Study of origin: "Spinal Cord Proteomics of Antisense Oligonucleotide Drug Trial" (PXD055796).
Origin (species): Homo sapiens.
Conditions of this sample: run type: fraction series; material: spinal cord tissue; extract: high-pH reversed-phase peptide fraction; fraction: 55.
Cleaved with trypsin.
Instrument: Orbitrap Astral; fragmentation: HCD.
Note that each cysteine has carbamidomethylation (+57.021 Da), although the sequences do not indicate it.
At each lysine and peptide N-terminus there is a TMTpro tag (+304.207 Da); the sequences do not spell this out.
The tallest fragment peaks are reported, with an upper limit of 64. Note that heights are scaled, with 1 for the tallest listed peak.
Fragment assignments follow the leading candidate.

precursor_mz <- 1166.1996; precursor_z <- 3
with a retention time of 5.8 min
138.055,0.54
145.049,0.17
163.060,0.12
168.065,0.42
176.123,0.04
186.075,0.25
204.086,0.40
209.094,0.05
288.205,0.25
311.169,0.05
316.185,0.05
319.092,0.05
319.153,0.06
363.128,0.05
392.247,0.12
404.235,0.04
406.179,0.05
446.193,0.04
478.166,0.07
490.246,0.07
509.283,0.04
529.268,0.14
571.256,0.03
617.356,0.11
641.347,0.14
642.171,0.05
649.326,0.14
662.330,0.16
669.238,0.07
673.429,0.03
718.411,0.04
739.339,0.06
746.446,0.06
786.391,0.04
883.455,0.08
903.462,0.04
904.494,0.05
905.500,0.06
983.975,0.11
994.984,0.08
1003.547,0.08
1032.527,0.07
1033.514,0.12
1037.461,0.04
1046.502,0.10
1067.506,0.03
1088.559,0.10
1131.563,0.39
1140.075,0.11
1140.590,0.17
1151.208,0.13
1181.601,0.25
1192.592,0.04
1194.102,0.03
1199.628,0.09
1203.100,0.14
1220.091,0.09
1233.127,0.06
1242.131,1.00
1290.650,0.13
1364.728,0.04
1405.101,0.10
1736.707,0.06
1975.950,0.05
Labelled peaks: no assignments
Top hit: no reliable match